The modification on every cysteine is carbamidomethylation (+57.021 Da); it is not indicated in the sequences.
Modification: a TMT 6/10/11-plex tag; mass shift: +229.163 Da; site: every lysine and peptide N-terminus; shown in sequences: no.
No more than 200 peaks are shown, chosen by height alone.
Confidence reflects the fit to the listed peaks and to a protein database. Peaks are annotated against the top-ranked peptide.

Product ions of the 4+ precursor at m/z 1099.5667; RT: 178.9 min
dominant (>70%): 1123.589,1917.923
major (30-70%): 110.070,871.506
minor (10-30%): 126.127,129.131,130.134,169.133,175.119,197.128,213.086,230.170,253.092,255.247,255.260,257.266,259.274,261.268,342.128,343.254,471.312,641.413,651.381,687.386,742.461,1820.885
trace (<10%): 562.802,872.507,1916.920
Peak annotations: 110.070 (imm. H), 126.127 (reporter), 129.131 (reporter), 130.134 (reporter), 169.133 (int. PV-CO), 175.119 (y1+), 197.128 (int. PV), 213.086 (int. DP), 230.170 (whole tag), 253.092 (int. HD), 342.128 (int. PDE), 343.254 (b1+), 471.312 (b2+), 641.413 (b4+), 742.461 (b5+), 871.506 (b6+), 872.507 (b6+ isotope), 1123.589 (b8+), 1820.885 (y16+), 1917.923 (y17+)
Putative IDs:
1) LQGLTEHDPDEIPVLGGINIHPPVFLCSVESESPSVQR [60%]

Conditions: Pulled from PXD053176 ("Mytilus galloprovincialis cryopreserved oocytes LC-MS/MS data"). Sample organism: Mytilus galloprovincialis. Sample details: material: oocytes; multiplexed conditions: seawater control, DMSO 1.5 M, ethylene glycol 1.5 M, each cryoprotectant with flash freezing or monitored slow freezing; fraction: 5. The proteins were cleaved with trypsin. Run on LTQ Orbitrap Elite.